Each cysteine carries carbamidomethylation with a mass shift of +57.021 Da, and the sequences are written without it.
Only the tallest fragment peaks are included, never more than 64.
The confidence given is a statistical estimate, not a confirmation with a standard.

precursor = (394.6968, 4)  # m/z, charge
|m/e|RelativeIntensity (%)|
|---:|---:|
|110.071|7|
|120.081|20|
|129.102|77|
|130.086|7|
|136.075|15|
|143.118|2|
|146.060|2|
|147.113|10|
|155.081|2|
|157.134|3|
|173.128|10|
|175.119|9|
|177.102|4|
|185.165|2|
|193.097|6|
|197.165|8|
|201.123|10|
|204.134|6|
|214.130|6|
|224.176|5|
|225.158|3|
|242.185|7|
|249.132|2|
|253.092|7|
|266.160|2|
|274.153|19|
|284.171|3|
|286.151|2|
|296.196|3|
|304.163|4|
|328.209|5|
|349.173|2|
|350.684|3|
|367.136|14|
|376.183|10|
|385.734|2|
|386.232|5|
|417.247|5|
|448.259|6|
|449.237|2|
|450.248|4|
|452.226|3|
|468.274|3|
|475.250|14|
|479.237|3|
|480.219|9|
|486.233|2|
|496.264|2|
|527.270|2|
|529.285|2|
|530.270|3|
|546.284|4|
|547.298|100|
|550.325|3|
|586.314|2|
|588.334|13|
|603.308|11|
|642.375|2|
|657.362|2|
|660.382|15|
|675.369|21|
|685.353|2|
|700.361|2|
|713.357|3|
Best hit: RGPQGYGFNLHSDK (confidence 0.90)
Formula: C69H102N22O21
Mass error: -0.6 ppm
Bonds covered: 6 of 13
Fragment ions: y1-H2O+ = 129.102 | Imm-F = 120.081 | Imm-Y = 136.075 | y1+ = 147.113 | Imm-H = 110.071 | y1-NH3+ = 130.086 | b2+ = 214.130 | b5-NH3+ = 479.237 | y6+ = 713.357 | y3+ = 349.173 | y4+ = 486.233 | b5+ = 496.264
Another precursor seems to contribute: DHNIPGELER (3+, m/z 393.86): y1+ = 175.119 | b2+ = 253.092 | y2+ = 304.163 | b3+ = 367.136 | y3+ = 417.247 | b4+ = 480.219 | y5+ = 603.308 | y6+ = 700.361

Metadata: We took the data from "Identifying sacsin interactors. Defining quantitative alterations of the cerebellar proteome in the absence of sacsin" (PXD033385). Species in the dataset: Homo sapiens and Mus musculus. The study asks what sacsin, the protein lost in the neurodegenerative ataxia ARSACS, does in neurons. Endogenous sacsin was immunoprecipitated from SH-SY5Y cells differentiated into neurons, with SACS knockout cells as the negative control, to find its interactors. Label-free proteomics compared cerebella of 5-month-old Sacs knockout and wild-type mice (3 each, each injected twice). Sample conditions: strain: C57BL/6; material: cerebellum; genotype: wild type; extract: whole tissue lysate (8 M urea); method: Orbitrap Exploris 480. Peptides were generated by digestion with trypsin. Fragmentation mode: HCD.